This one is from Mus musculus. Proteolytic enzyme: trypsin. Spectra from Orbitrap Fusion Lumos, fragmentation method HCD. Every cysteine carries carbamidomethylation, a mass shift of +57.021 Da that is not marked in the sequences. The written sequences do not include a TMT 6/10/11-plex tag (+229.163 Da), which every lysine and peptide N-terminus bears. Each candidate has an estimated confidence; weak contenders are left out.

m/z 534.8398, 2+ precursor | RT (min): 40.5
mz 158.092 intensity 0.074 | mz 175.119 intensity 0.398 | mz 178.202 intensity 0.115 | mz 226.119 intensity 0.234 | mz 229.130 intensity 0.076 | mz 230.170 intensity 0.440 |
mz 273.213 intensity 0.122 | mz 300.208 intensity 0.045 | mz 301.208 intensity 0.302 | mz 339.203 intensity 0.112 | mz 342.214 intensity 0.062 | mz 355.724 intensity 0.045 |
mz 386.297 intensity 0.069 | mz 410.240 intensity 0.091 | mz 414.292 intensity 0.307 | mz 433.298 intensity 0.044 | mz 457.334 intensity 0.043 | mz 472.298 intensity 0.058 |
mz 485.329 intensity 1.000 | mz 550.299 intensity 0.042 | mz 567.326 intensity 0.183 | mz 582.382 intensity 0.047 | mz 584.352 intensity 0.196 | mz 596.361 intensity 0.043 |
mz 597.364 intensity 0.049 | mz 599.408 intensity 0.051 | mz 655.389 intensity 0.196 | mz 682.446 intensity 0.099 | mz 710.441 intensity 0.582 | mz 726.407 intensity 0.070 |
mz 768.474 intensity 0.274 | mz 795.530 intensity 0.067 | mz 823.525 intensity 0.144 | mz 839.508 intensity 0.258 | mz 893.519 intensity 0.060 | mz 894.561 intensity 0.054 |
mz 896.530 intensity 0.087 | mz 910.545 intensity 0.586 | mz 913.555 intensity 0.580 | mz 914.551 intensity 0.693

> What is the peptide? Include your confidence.
ALAPQLAR, 99%

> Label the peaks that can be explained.
175.119 (y1 +R); 584.352 (y5); 655.389 (y6 +A); 768.474 (y7 +L); 301.208 (b1 +A); 414.292 (b2 +L); 485.329 (b3 +A); 582.382 (b4 +P); 710.441 (b5 +Q); 823.525 (b6 +L); 894.561 (b7 +A); 158.092 (y1-NH3); 229.130 (y2-NH3); 342.214 (y3-NH3); 567.326 (y5-NH3); 273.213 (a1); 386.297 (a2); 457.334 (a3); 682.446 (a5); 795.530 (a6); 226.119 (internal-PQ); 339.203 (internal-PQL); 410.240 (internal-LAPQ); 230.170 (tag ion)